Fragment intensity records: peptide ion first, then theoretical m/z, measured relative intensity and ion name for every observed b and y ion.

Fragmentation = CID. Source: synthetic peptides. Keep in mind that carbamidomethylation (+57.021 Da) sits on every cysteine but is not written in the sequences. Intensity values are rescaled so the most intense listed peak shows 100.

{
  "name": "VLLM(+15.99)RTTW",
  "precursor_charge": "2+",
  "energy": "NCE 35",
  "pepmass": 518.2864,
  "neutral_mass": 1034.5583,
  "mz": [205.0972, 213.1598, 282.1505, 306.1448, 315.1938, 326.2438, 407.1925, 412.2102, 416.2415, 468.7522, 473.2792, 563.2936, 629.3803, 710.3290, 730.4280, 823.4131, 831.4757],
  "intensity": [18, 25, 1, 10, 2, 3, 6, 64, 13, 15, 100, 9, 2, 20, 9, 57, 45],
  "assignment": ["y(1)", "b(2)", "y(4)++", "y(2)", "b(5)++", "b(3)", "y(3)", "y(6)++", "b(7)++", "y(7)++", "b(4)", "y(4)", "b(5)", "y(5)", "b(6)", "y(6)", "b(7)"]
}

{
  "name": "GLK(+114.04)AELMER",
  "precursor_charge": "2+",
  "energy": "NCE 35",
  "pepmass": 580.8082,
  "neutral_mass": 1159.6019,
  "mz": [175.1190, 242.6475, 304.1616, 339.1680, 413.2507, 429.2311, 435.2020, 484.2878, 493.7524, 495.7555, 548.2861, 552.2975, 613.3304, 677.3287, 726.4145, 748.3658, 857.4550, 986.4976, 990.5037],
  "intensity": [5, 5, 8, 2, 52, 1, 13, 15, 3, 100, 28, 29, 10, 26, 9, 74, 7, 9, 4],
  "assignment": ["y(1)", "b(4)++", "y(2)", "y(5)++", "b(3)", "b(7)++", "y(3)", "b(4)", "b(8)++", "y(7)++", "y(4)", "y(8)++", "b(5)", "y(5)", "b(6)", "y(6)", "b(7)", "b(8)", "y(7)"]
}

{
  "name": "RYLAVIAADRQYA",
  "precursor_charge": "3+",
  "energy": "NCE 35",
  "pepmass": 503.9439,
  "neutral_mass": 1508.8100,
  "mz": [253.1183, 358.7263, 362.1747, 381.1768, 394.2449, 397.6932, 429.7634, 433.2558, 454.2352, 487.2769, 537.2780, 565.3275, 595.8300, 603.3613, 629.3568, 652.3049, 677.3617, 710.8884, 716.4454, 723.3420, 787.4825, 794.3792, 907.4632],
  "intensity": [9, 13, 6, 3, 50, 9, 29, 4, 12, 23, 3, 8, 4, 12, 100, 15, 1, 40, 11, 17, 5, 8, 1],
  "assignment": ["y(2)", "b(6)++", "y(6)++", "y(3)", "b(7)++", "y(7)++", "b(8)++", "b(3)", "y(8)++", "b(9)++", "y(4)", "b(10)++", "y(11)++", "b(5)", "b(11)++", "y(5)", "y(12)++", "b(12)++", "b(6)", "y(6)", "b(7)", "y(7)", "y(8)"]
}

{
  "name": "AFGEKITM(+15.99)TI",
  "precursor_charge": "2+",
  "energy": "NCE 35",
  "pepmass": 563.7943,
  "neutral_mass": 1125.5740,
  "mz": [219.1128, 233.1496, 361.7095, 380.1850, 405.1768, 447.7231, 481.2327, 498.2469, 528.2757, 533.2719, 594.3167, 646.3559, 722.4117, 747.4036, 894.4390, 908.4758, 995.4866],
  "intensity": [31, 50, 19, 19, 25, 12, 31, 100, 19, 19, 12, 38, 19, 31, 94, 94, 25],
  "assignment": ["b(2)", "y(2)", "y(6)++", "y(3)", "b(4)", "b(8)++", "y(4)", "b(9)++", "y(9)++", "b(5)", "y(5)", "b(6)", "y(6)", "b(7)", "b(8)", "y(8)", "b(9)"]
}

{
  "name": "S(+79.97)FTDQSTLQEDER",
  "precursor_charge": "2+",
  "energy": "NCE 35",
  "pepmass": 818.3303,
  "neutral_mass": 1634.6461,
  "mz": [304.1616, 315.0740, 416.1217, 419.1885, 531.1487, 548.2311, 553.2596, 659.2073, 661.2969, 676.2897, 746.2393, 789.3737, 847.2869, 890.4214, 960.3710, 977.4534, 1088.4296, 1105.5120, 1217.4722, 1220.5389, 1321.5867, 1332.4991, 1461.5417],
  "intensity": [33, 7, 11, 17, 14, 78, 3, 19, 32, 96, 7, 53, 2, 43, 9, 100, 21, 26, 8, 26, 5, 9, 3],
  "assignment": ["y(2)", "b(2)", "b(3)", "y(3)", "b(4)", "y(4)", "y(9)++", "b(5)", "y(11)++", "y(5)", "b(6)", "y(6)", "b(7)", "y(7)", "b(8)", "y(8)", "b(9)", "y(9)", "b(10)", "y(10)", "y(11)", "b(11)", "b(12)"]
}

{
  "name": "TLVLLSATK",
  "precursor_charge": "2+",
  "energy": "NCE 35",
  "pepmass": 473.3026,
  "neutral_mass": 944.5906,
  "mz": [215.1390, 248.1605, 314.2074, 319.1976, 366.2367, 406.2296, 427.2915, 519.3137, 540.3755, 627.4076, 632.3978, 731.4662, 799.4924],
  "intensity": [37, 1, 16, 3, 4, 13, 9, 17, 7, 2, 39, 100, 2],
  "assignment": ["b(2)", "y(2)", "b(3)", "y(3)", "y(7)++", "y(4)", "b(4)", "y(5)", "b(5)", "b(6)", "y(6)", "y(7)", "b(8)"]
}

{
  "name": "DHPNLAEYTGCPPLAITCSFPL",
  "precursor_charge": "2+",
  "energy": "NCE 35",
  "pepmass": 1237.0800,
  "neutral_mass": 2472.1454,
  "mz": [376.2231, 464.1888, 577.2729, 623.2858, 648.3100, 724.3334, 726.8143, 777.3526, 783.3563, 818.8749, 837.4175, 875.4169, 908.4546, 925.9407, 940.4159, 1005.9561, 1021.5387, 1041.4636, 1049.4720, 1098.4851, 1118.5914, 1123.0062, 1171.5326, 1179.5665, 1215.6442, 1258.5157, 1355.5685, 1375.6748, 1432.6963, 1452.6212, 1533.7440, 1565.7053, 1636.7424, 1696.8074, 1749.8265, 1825.8500, 1850.8741, 1896.8871],
  "intensity": [1, 1, 3, 2, 5, 7, 1, 12, 1, 2, 2, 4, 5, 2, 16, 7, 2, 16, 8, 9, 3, 100, 10, 4, 87, 91, 3, 5, 11, 1, 7, 21, 16, 6, 25, 2, 5, 1],
  "assignment": ["y(3)", "b(4)", "b(5)", "y(5)", "b(6)", "y(6)", "b(13)++", "b(7)", "b(14)++", "b(15)++", "y(7)", "b(16)++", "y(8)", "b(17)++", "b(8)", "b(18)++", "y(9)", "b(9)", "b(19)++", "b(10)", "y(10)", "b(20)++", "b(21)++", "y(21)++", "y(11)", "b(11)", "b(12)", "y(12)", "y(13)", "b(13)", "y(14)", "b(14)", "b(15)", "y(15)", "b(16)", "y(16)", "b(17)", "y(17)"]
}

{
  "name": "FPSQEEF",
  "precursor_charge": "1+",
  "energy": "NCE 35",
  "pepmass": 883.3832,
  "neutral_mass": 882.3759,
  "mz": [295.1288, 332.1605, 424.1714, 460.2191, 552.2300, 589.2617, 639.2620, 718.3043, 736.3148],
  "intensity": [10, 1, 6, 26, 4, 60, 5, 100, 43],
  "assignment": ["y(2)", "b(3)", "y(3)", "b(4)", "y(4)", "b(5)", "y(5)", "b(6)", "y(6)"]
}

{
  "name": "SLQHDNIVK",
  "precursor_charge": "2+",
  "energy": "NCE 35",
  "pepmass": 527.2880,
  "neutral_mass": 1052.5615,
  "mz": [201.1234, 246.1812, 329.1819, 359.2653, 363.2007, 404.7010, 427.2299, 454.2352, 466.2408, 473.3082, 483.7720, 581.2678, 588.3351, 695.3107, 725.3940, 808.3948, 853.4526, 907.4632],
  "intensity": [14, 14, 6, 3, 7, 2, 28, 1, 12, 27, 17, 20, 33, 6, 100, 40, 42, 59],
  "assignment": ["b(2)", "y(2)", "b(3)", "y(3)", "y(6)++", "b(7)++", "y(7)++", "b(8)++", "b(4)", "y(4)", "y(8)++", "b(5)", "y(5)", "b(6)", "y(6)", "b(7)", "y(7)", "b(8)"]
}

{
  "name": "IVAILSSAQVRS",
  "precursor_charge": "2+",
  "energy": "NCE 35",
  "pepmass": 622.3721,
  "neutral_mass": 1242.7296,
  "mz": [213.1598, 262.1510, 284.1969, 361.2194, 367.6932, 397.2809, 424.2352, 480.7773, 489.2780, 510.3650, 516.2958, 560.3151, 565.8300, 569.8508, 597.3970, 647.3471, 684.4291, 734.3792, 755.4662, 847.4632, 883.5247, 960.5472, 982.5931, 1031.5844],
  "intensity": [8, 17, 16, 18, 1, 33, 2, 3, 23, 34, 7, 26, 5, 100, 14, 36, 7, 77, 12, 54, 15, 14, 26, 21],
  "assignment": ["b(2)", "y(2)", "b(3)", "y(3)", "y(7)++", "b(4)", "y(8)++", "y(9)++", "y(4)", "b(5)", "y(10)++", "y(5)", "y(11)++", "b(11)++", "b(6)", "y(6)", "b(7)", "y(7)", "b(8)", "y(8)", "b(9)", "y(9)", "b(10)", "y(10)"]
}

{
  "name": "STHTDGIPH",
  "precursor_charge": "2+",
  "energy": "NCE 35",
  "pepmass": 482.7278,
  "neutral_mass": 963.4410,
  "mz": [156.0768, 189.0870, 253.1295, 326.1459, 366.2136, 388.6879, 405.1931, 423.2350, 427.1936, 439.2118, 538.2620, 542.2205, 599.2420, 639.3097, 712.3260, 776.3686, 809.3788],
  "intensity": [11, 2, 41, 12, 2, 100, 8, 12, 10, 11, 10, 8, 9, 22, 49, 5, 5],
  "assignment": ["y(1)", "b(2)", "y(2)", "b(3)", "y(3)", "y(7)++", "b(8)++", "y(4)", "b(4)", "y(8)++", "y(5)", "b(5)", "b(6)", "y(6)", "b(7)", "y(7)", "b(8)"]
}

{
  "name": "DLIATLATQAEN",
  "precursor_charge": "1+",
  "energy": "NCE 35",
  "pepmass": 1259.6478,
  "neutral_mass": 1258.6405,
  "mz": [514.2871, 562.2467, 627.3712, 633.2839, 698.4083, 746.3679, 799.4560, 847.4156, 918.4527, 927.5146, 998.5517, 1031.5367, 1127.5942, 1144.6208],
  "intensity": [2, 3, 11, 7, 21, 4, 23, 7, 8, 31, 100, 3, 52, 2],
  "assignment": ["b(5)", "y(5)", "b(6)", "y(6)", "b(7)", "y(7)", "b(8)", "y(8)", "y(9)", "b(9)", "b(10)", "y(10)", "b(11)", "y(11)"]
}